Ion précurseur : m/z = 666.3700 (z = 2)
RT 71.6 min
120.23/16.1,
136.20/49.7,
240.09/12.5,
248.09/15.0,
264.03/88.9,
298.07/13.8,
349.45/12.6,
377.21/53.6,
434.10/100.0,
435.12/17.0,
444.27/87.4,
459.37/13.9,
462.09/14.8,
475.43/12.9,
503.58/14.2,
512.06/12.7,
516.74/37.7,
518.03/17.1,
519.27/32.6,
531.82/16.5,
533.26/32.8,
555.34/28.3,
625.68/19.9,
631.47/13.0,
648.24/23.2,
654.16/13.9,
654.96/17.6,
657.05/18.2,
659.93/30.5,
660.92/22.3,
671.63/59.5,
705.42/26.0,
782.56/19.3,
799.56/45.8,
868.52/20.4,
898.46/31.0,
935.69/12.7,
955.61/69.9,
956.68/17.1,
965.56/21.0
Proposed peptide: (carb)-GYLGVQVQPVTK
Certainty: strong
Elemental formula: C60H98N16O18; Error: +0.7 ppm; Bonds covered: 7 of 11; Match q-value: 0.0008; Measured neutral mass: 1330.725 Da
Assigned peaks:
mz,ion
136.20,immonium Y
248.09,y2
264.03,b2
377.21,b3
434.10,b4
435.12,b4 13C
444.27,y4
533.26,b5
555.34,y5-NH3
671.63,y6
799.56,y7
898.46,y8
955.61,y9
956.68,y9 13C

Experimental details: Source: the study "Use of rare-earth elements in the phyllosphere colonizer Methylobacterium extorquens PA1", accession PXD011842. organism=Methylorubrum extorquens PA1. Recorded for this sample: strain: PA1; material: bacterial cells; setting: in planta (Arabidopsis thaliana phyllosphere). The proteins underwent trypsin digestion. Acquisition details: instrument Orbitrap Fusion, fragmentation HCD. The fragment scans are low resolution (about ±0.5 m/z).